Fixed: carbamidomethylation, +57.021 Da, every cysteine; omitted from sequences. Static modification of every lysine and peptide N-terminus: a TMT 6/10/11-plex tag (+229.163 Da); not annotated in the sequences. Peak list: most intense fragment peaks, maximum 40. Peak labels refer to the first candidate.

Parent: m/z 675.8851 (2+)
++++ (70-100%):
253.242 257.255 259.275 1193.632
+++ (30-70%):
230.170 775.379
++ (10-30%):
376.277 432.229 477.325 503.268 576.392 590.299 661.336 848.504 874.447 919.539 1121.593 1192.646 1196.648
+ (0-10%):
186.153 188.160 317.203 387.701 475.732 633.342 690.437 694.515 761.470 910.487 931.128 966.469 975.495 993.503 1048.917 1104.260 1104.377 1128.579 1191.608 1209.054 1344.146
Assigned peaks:
mz,ion
376.277,y1 +K
477.325,y2 +T
576.392,y3 +V
690.437,y4 +N
761.470,y5 +A
848.504,y6 +S
919.539,y7 +A
317.203,b1 +S
432.229,b2 +D
503.268,b3 +A
590.299,b4 +S
661.336,b5 +A
775.379,b6 +N
874.447,b7 +V
975.495,b8 +T
633.342,a5
230.170,intact tag
What it could be:
1. SDASANVTK (99%)
Elemental formula: C51[13C]8H101N13[15N]2O20
Theoretical neutral mass: 1349.7556 Da
Share of listed intensity explained: 35%
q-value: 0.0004
Protein match: Golgin subfamily B member 1 (MGAL_10B045670, A0A8B6HSS0)
Taxon: Mytilus galloprovincialis
Measured neutral mass: 1349.756 Da
Order taken from the database: none

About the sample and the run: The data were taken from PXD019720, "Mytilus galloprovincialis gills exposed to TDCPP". Sampled organism(s): Mytilus galloprovincialis. Sample conditions: run type: fraction series; material: gills; mixed conditions: control, solvent control (acetone) and TDCPP 10 µg/L at 7 and 28 days; extract: high pH reversed-phase peptide fraction; fraction: fraction 3. Proteins were digested with trypsin. Instrument | LTQ Orbitrap Elite.